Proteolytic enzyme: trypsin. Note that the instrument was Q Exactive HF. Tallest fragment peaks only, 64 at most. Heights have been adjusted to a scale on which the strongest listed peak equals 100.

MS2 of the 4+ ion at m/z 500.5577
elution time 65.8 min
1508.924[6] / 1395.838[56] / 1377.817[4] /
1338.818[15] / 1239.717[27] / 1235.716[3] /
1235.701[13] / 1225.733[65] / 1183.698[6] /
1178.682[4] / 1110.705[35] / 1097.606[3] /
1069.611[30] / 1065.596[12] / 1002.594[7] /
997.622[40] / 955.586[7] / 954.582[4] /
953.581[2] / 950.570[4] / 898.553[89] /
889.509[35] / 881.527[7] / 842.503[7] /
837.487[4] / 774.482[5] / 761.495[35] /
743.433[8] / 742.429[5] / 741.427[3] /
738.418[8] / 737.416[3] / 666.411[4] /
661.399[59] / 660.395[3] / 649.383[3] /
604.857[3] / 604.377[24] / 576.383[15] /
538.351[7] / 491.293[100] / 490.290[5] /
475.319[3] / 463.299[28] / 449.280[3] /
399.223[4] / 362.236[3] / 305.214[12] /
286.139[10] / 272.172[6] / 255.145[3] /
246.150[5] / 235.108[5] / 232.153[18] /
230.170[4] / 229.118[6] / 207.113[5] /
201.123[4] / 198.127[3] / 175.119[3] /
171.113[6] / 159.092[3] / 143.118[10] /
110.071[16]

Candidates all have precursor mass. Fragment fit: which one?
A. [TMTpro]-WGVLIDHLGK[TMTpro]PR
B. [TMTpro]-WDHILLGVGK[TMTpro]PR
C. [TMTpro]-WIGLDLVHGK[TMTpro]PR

The peptide is [TMTpro]-WIGLDLVHGK[TMTpro]PR (C).

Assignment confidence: secure
Interpreted peaks: 175.12 [y1]; 272.17 [y2]; 761.50 [y4]; 898.55 [y5]; 997.62 [y6]; 1110.71 [y7]; 1225.73 [y8]; 1338.82 [y9]; 1395.84 [y10]; 1508.92 [y11]; 491.29 [b1]; 604.38 [b2]; 661.40 [b3]; 774.48 [b4]; 889.51 [b5]; 1002.59 [b6]; 255.15 [y2-NH3]; 881.53 [y5-NH3]; 604.86 [y8-NH3^2+]; 1377.82 [y10-H2O]; 463.30 [a1]; 576.38 [a2]; 143.12 [internal IG-CO]; 171.11 [internal IG]; 201.12 [internal LD-CO]; 229.12 [internal LD]; 286.14 [internal GLD]; 399.22 [internal IGLD]; 110.07 [imm. H]; 159.09 [imm. W]; 305.21 [cleaved tag]